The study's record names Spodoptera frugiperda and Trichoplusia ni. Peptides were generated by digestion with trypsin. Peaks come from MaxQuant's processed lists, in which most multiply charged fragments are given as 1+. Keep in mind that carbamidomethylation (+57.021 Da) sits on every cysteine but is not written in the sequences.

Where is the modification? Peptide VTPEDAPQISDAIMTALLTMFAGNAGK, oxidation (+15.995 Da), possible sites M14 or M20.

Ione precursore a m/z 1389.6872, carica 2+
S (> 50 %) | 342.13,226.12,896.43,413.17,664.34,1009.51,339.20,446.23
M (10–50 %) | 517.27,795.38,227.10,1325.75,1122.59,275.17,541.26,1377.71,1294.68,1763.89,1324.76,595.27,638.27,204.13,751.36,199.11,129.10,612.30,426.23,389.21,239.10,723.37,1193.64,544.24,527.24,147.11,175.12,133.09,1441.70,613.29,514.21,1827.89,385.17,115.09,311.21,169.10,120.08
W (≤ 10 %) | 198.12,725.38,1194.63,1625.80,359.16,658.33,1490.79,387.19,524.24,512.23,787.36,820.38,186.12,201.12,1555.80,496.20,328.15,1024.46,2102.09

The site that agrees with y8 at 795.38, y9 at 896.43 and y10 at 1009.51 is M14 and not M20. M14 bears the modification, and the peptide is VTPEDAPQISDAIM[+15.9949]TALLTMFAGNAGK.

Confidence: confident, 99%
Peaks accounted for: y1 = 147.11 | y2 = 204.13 | y3 = 275.17 | y4 = 389.21 | y5 = 446.23 | y6 = 517.27 | y7 = 664.34 | y8 = 795.38 | y9 = 896.43 | y10 = 1009.51 | y11 = 1122.59 | y12 = 1193.64 | y13 = 1294.68 | y14 = 1441.70 | y18 = 1827.89 | b2 = 201.12 | b6 = 613.29 | y1-18 = 129.10 | y2-18 = 186.12 | y14-64 = 1377.71 | y15-64 = 1490.79 | y18-64 = 1763.89 | y21-64 = 2102.09 | b5-18 = 524.24 | b6-18 = 595.27 | b8-18 = 820.38 | internal-AP = 169.10 | internal-PQ-28 = 198.12 | internal-TP = 199.11 | internal-PQ = 226.12 | internal-PE = 227.10 | internal-TPE = 328.15 | internal-PQI = 339.20 | internal-PED = 342.13 | internal-ISDA = 387.19 | internal-PEDA = 413.17 | internal-PQIS = 426.23 | internal-PQISD = 541.26 | internal-PQISDA = 612.30 | internal-PEDAPQ = 638.27 | imm(F) = 120.08